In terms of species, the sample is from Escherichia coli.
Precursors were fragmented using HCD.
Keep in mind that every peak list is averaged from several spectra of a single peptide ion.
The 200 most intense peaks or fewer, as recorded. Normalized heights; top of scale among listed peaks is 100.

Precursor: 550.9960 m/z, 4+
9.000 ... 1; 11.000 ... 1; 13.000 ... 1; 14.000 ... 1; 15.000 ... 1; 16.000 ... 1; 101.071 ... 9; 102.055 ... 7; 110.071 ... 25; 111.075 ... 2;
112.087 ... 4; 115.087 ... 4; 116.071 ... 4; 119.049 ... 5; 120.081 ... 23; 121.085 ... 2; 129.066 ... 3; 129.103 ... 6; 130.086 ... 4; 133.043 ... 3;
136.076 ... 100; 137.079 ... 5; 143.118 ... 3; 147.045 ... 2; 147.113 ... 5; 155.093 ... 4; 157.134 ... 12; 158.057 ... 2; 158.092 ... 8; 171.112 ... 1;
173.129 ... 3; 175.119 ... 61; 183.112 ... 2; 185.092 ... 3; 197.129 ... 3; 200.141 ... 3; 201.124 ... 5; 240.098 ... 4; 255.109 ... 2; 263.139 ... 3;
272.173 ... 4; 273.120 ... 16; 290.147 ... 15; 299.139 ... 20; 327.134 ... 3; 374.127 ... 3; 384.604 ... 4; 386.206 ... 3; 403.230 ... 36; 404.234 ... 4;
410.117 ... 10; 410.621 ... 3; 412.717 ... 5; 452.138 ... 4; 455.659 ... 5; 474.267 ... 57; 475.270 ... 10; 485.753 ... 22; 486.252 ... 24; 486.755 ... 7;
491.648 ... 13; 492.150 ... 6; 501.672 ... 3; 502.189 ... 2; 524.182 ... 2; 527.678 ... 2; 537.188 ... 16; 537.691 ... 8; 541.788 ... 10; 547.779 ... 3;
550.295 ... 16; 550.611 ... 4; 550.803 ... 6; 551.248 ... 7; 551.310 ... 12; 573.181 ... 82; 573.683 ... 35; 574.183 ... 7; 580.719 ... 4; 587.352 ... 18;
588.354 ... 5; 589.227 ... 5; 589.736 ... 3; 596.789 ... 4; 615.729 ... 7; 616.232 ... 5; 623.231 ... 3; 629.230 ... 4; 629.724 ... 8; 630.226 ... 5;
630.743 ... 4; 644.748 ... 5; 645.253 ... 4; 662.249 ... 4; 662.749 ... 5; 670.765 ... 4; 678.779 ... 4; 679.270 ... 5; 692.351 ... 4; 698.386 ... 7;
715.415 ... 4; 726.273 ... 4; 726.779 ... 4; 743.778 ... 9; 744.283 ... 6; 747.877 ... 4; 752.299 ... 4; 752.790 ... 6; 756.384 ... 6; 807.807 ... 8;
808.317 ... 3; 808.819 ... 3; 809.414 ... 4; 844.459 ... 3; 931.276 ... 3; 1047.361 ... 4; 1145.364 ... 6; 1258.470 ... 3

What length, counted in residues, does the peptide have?
The peptide has 18 residues.

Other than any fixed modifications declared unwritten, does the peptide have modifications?
Yes, specifically carbamidomethylation on C5 and a potassium ion in place of a proton on E6.

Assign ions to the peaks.
101.071 is imm. Q, 102.055 is imm. E, 112.087 is imm. R-NH3, 133.043 is imm. C(cam), 136.076 is imm. Y, 137.079 is imm. Y M+1, 158.092 is y1-NH3, 175.119 is y1, 263.139 is internal YV, 273.120 is y2-NH3, 290.147 is y2, 299.139 is a2, 327.134 is b2, 386.206 is y3-NH3, 403.230 is y3, 404.234 is y3 M+1, 474.267 is y4, 475.270 is y4 M+1, 587.352 is y5, 588.354 is y5 M+1, 698.386 is y6-NH3, 715.415 is y6, 844.459 is y7, 931.276 is b7, 1145.364 is b9

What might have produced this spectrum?
1) YYGGC(cam)EYVDIVEQLAIDR, carrying a potassium ion in place of a proton (+37.956 Da) at an undetermined site (99%)

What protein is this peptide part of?
Serine hydroxymethyltransferase (glyA, P0A825), residues 64 to 81.

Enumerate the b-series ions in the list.
b2, b7 and b9.

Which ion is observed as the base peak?
m/z 136.076 represents imm. Y, namely the immonium ion of tyrosine.